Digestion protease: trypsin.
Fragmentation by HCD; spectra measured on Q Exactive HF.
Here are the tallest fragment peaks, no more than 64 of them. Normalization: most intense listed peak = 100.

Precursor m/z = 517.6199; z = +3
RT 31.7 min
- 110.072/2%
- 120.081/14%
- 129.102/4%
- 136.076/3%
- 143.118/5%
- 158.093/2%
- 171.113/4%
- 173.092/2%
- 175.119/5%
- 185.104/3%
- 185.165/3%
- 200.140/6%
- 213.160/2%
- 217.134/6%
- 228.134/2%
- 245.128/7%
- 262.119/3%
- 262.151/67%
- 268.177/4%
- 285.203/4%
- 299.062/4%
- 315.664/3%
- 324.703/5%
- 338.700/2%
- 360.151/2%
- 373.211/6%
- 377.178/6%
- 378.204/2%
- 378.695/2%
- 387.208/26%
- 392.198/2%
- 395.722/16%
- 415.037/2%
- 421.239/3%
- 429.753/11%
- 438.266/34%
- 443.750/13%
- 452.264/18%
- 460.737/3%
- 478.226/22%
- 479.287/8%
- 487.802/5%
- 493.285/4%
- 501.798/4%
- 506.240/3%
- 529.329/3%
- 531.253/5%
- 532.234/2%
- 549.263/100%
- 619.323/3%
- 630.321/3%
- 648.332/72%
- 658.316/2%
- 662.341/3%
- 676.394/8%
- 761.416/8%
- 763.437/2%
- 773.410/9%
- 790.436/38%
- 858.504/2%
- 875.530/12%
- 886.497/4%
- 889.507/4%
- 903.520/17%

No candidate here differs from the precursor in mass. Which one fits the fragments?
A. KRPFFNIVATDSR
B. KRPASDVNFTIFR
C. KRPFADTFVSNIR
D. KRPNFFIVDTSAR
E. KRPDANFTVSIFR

The peptide is KRPFFNIVATDSR (A).

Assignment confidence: 0.99
Annotation:
ion	m/z
Imm-F	120.081
internal VA-CO	143.118
y1-NH3	158.093
internal VA	171.113
internal AT	173.092
y1	175.119
internal IV-CO	185.165
internal NI-CO	200.140
internal IV	213.160
internal NI	228.134
y2-NH3	245.128
internal FN	262.119
y2	262.151
b2-NH3	268.177
b2	285.203
y6-H2O++	315.664
b5++	338.700
y3-NH3	360.151
y3	377.178
b6-NH3++	387.208
internal PFF	392.198
b6++	395.722
b7-NH3++	443.750
b7++	452.264
y4	478.226
b8-NH3++	493.285
b8++	501.798
internal PFFN	506.240
b4	529.329
y5-H2O	531.253
y5-NH3	532.234
y5	549.263
internal PFFNI	619.323
y6-H2O	630.321
y6	648.332
b5	676.394
y7	761.416
b6-NH3	773.410
b6	790.436
a7	875.530
b7-NH3	886.497
b7	903.520